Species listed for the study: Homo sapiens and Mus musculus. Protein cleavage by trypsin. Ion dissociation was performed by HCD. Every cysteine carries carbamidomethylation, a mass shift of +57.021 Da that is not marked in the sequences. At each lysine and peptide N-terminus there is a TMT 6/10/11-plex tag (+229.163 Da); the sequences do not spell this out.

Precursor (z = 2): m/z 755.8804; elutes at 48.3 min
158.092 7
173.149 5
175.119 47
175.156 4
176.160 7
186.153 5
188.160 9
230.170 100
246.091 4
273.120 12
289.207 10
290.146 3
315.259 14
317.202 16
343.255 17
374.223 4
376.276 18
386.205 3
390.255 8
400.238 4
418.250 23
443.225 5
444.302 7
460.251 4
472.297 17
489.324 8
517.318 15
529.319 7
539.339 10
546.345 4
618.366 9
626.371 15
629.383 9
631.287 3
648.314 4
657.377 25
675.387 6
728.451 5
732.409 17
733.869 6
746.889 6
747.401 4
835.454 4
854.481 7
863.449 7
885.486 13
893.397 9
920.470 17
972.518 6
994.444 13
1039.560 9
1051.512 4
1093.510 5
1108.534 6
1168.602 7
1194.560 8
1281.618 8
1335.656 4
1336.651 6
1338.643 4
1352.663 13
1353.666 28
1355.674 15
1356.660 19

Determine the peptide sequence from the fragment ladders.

The precursor appears at m/z 755.8804 with charge 2+; its neutral mass is 1509.746 Da.

Starting from water plus a proton (19.018), the y series reads from the C-terminus:
y1 175.119: +156.101 = R
y2 290.146: +115.027 = D
y4 460.251: +170.105 = tentatively A + V, or G + L/I, order unknown
y6 648.314: +188.063 = tentatively G + M, or S + T, order unknown
y ion 893.397: +245.083 = tentatively M + N, order unknown
y ion 994.444: +101.047 = T
y ion 1093.510: +99.066 = V
y ion 1194.560: +101.050 = T
From the final y ion to the full peptide (MH+): 316.19 = S with the terminal +229.16

b ladder from the N-terminus, baseline proton = 1.007:
b1 317.202: +316.195 = S with the terminal +229.16
b2 418.250: +101.048 = T
b3 517.318: +99.068 = V
b4 618.366: +101.048 = T
b5 675.387: +57.021 = G
b6 732.409: +57.022 = G
b7 863.449: +131.040 = M
b8 920.470: +57.021 = G
b9 1051.512: +131.042 = M
b10 1108.534: +57.022 = G
b12 1336.651: +228.117 = tentatively D + L/I, or E + V, order unknown
Whole peptide (MH+, less water) minus the last b ion: 156.09 = R

From b 1108.534, y 290.146 and the neutral mass: 113.08 = L/I

The matching sequence is STVTGGMGMGLDR, which has a calculated mass of 1509.748 Da. These steps cannot tell L from I.

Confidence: 0.99
Labelled peaks:
- 175.119: y1 +R
- 290.146: y2 +D
- 460.251: y4 +GL
- 648.314: y6 +GM
- 893.397: y9 +GGM
- 994.444: y10 +T
- 1093.510: y11 +V
- 1194.560: y12 +T
- 317.202: b1 +S
- 418.250: b2 +T
- 517.318: b3 +V
- 618.366: b4 +T
- 675.387: b5 +G
- 732.409: b6 +G
- 863.449: b7 +M
- 920.470: b8 +G
- 1051.512: b9 +M
- 1108.534: b10 +G
- 1336.651: b12 +LD
- 158.092: y1-17
- 273.120: y2-17
- 386.205: y3-17
- 443.225: y4-17
- 631.287: y6-17
- 400.238: b2-18
- 657.377: b5-18
- 289.207: a1
- 390.255: a2
- 489.324: a3
- 835.454: a7
- 246.091: int GGM
- 230.170: whole tag